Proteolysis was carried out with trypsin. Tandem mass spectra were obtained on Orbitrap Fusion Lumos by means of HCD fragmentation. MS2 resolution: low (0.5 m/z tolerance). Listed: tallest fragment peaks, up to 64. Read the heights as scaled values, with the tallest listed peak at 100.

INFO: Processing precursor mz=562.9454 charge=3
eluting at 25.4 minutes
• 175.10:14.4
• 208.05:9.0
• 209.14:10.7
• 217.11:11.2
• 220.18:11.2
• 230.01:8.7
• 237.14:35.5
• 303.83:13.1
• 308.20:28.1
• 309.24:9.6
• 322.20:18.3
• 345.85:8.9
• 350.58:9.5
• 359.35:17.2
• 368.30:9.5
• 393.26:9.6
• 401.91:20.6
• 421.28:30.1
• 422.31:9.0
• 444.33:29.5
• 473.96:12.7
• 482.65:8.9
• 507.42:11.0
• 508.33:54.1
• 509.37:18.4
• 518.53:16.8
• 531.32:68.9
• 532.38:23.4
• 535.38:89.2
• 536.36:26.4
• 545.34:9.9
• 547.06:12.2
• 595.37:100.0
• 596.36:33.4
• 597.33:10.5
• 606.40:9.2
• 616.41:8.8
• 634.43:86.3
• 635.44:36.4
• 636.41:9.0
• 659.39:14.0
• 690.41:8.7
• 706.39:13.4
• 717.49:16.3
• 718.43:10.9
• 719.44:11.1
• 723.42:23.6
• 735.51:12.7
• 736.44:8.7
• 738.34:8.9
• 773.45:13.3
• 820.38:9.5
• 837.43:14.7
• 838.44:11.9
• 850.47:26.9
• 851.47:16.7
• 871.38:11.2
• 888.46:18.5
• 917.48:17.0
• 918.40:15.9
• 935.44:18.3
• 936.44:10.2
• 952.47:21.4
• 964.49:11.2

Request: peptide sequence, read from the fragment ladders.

The uncharged mass of the precursor at m/z 562.9454 (3+) is 1685.814 Da.

y ladder as read from the C-terminus, with water plus a proton (19.018) as the base:
y1 175.10: +156.08 = R
y2 322.20: +147.10 = tentatively F, or M(+15.99)
y ion 508.33: +186.13 = tentatively W, or A + D, or E + G, or S + V, order unknown
y ion 595.37: +87.04 = S
y ion 723.42: +128.05 = K/Q
y ion 837.43: +114.01 = N
y ion 952.47: +115.04 = D
From the last y ion to the whole peptide (MH+): 734.35 = a stretch that the mass alone does not identify

Stepping through the b ions from the N-terminus, beginning from a proton (1.007):
b2 237.14: +236.13 = tentatively H + V, order unknown
b3 308.20: +71.06 = A
b5 535.38: +227.18 = tentatively A + R, or K/Q + V, or L/I + N, order unknown
b6 634.43: +99.05 = V
b7 735.51: +101.08 = T
b8 850.47: +114.96 = D
b9 964.49: +114.02 = N

That gives [gap 236.13]A[gap 227.18]VTDN(K/Q)S[gap 186.13][gap 147.10]R; these steps do not settle the rest.

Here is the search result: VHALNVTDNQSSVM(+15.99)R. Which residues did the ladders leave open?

Gap 236.13 -> VH (236.127)
Gap 227.18 -> LN (227.127)
Gap 186.13 -> SV (186.100)
Gap 147.10 -> M(+15.99) (147.035)
Whole peptide: calculated 1685.816 Da, measured 1685.814.

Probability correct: 0.99
Annotated peaks:
y1+: 175.10
a2+: 209.14
b2+: 237.14
b3+: 308.20
y2+: 322.20
b7++: 368.30
a4+: 393.26
y3+ or b4+: 421.28
b9-H2O++: 473.96
y4+: 508.33
y4+ isotope: 509.37
b5+: 535.38
b5+ isotope: 536.36
b10++: 547.06
y5+: 595.37
y5+ isotope: 596.36
a6+: 606.40
b6-H2O+: 616.41
b6+: 634.43
b6+ isotope: 635.44
y12++: 690.41
y6-NH3+: 706.39
y6+: 723.42
b7+: 735.51
y7+: 837.43
b8+: 850.47
b8+ isotope: 851.47
y8-NH3+: 935.44
y8-NH3+ isotope: 936.44
y8+: 952.47
b9+: 964.49